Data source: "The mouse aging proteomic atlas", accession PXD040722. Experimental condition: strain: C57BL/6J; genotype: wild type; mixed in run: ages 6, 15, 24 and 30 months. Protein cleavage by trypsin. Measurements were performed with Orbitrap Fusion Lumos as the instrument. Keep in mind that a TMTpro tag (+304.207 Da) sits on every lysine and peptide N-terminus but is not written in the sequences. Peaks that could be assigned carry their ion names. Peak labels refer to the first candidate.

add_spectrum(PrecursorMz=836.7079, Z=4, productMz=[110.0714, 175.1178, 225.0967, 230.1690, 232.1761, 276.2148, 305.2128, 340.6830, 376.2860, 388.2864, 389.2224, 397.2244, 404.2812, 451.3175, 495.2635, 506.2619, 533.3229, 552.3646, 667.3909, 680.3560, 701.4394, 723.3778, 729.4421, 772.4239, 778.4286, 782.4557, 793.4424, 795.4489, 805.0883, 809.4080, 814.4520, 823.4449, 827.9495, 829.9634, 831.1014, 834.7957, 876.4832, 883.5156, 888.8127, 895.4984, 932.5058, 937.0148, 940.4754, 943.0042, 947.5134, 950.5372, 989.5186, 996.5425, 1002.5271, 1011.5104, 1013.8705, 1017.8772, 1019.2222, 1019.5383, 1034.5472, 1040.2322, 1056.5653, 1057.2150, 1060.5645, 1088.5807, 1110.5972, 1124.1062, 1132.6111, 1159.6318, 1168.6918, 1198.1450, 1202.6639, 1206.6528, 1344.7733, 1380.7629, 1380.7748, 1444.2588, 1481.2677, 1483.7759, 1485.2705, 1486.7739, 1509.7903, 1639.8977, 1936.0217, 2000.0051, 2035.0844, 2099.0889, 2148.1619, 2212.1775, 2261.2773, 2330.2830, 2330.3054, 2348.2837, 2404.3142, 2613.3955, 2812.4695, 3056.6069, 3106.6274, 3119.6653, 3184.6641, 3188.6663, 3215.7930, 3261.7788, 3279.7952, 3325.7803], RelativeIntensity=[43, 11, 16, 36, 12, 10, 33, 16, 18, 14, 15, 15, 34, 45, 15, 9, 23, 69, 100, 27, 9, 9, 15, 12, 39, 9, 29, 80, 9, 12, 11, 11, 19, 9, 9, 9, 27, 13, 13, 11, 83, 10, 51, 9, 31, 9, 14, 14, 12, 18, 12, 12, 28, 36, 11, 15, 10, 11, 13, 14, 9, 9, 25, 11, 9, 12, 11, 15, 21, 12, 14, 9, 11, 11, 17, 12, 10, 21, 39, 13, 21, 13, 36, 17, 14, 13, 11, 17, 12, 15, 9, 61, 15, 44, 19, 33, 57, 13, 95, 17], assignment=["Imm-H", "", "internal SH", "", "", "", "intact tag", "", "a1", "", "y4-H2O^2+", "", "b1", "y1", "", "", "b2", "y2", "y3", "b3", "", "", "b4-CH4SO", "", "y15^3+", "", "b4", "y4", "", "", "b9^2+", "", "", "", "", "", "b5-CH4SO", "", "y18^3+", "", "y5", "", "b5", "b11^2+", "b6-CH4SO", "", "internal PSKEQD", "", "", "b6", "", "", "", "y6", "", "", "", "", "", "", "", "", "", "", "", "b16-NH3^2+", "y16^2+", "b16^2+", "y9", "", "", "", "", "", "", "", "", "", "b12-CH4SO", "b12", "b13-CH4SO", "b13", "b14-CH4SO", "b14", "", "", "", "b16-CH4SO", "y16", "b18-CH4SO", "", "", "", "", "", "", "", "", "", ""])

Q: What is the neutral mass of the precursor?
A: That works out to 3342.802 Da: (m/z − 1.00728) × 4.

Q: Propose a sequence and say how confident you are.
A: VEM[Oxidation]LM[Oxidation]APSKEQDVLLSHQDTK (firm, 99%)

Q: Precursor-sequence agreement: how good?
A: Theoretical m/z = 836.7069, thus error = +1.2 ppm.

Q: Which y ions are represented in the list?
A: y1, y2, y3, y4, y5, y6, y9, y15, y16 and y18.

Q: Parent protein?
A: Kinectin (Ktn1, Q61595), residues 183 to 203.

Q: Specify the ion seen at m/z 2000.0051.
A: The signal at m/z 2000.0051 corresponds to b12, namely the first 12 residues (VEMLMAPSKEQD), charge 1+.